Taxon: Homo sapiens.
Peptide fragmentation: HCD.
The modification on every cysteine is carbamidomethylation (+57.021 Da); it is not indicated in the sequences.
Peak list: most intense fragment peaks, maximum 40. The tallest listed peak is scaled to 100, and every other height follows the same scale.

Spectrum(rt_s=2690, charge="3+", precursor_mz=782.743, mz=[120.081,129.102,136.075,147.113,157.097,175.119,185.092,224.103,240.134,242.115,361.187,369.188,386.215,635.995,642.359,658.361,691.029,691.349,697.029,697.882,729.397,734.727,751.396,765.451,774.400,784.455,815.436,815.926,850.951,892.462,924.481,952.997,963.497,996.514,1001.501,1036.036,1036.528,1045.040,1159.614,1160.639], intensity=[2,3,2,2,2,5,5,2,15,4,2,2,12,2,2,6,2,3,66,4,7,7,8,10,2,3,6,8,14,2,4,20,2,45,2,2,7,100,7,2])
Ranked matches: {"GSLPSGFAQWRPVAYSQKPGGR": "high"}
Modifications: none
Formula: C106H160N32O29
From protein: Glycosylated lysosomal membrane protein (GLMP, Q8WWB7)
Residues: 273-294
Residues whose order the peaks leave open: G1-S2, P12-V13, Q17-K18, P19-G21
What each peak is: 120.08 -> imm F | 136.08 -> imm Y | 157.10 -> int. PS-CO | 175.12 -> y1 | 185.09 -> int. PS | 224.10 -> int. PSG-H2O | 240.13 -> b3-H2O | 242.12 -> int. PSG | 369.19 -> y4-NH3 | 386.22 -> y4 | 642.36 -> y6 | 658.36 -> y12^2 | 697.03 -> y19^3 | 729.40 -> y7 | 734.73 -> y20^3 | 751.40 -> y13^2 | 815.44 -> y14^2 | 850.95 -> y15^2 | 892.46 -> y8 | 924.48 -> y16^2 | 953.00 -> y17^2 | 963.50 -> y9 | 996.51 -> y18^2 | 1036.04 -> y19-H2O^2 | 1036.53 -> y19-NH3^2 | 1045.04 -> y19^2 | 1159.61 -> y11